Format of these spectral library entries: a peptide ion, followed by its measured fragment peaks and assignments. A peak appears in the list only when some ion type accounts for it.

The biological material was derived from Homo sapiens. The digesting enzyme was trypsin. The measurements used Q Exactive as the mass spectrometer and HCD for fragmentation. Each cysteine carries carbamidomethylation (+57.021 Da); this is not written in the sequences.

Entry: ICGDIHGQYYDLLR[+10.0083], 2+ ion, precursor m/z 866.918
* [1037.527,999] y(8)
* [110.071,682] imm. H
* [1174.578,452] y(9)
* [411.294,395] y(3)
* [333.086,388] internal-CGD
* [185.127,385] y(1)
* [587.797,385] y(9)^2
* [136.075,368] imm. Y
* [446.171,194] b(4)
* [810.372,172] y(13)^2
* [274.121,163] b(2)
* [251.148,115] internal-IH
* [133.043,114] imm. C(cam)
* [418.175,113] a(4)
* [246.125,112] a(2)
ID confidence: confident

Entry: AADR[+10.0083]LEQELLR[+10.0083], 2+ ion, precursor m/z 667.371
* [185.126,999] y(1)
* [538.817,584] y(8)^2
* [923.439,367] b(8)
* [910.517,336] y(7)
* [102.055,320] imm. E
* [411.295,279] y(3)
* [797.432,277] y(6)
* [143.081,166] b(2)
* [1149.603,147] b(10)
* [1036.522,140] b(9)
* [101.071,139] imm. Q
* [462.224,120] b(8)^2
* [115.086,118] a(2)
* [529.807,100] y(8)-H2O^2
ID confidence: confident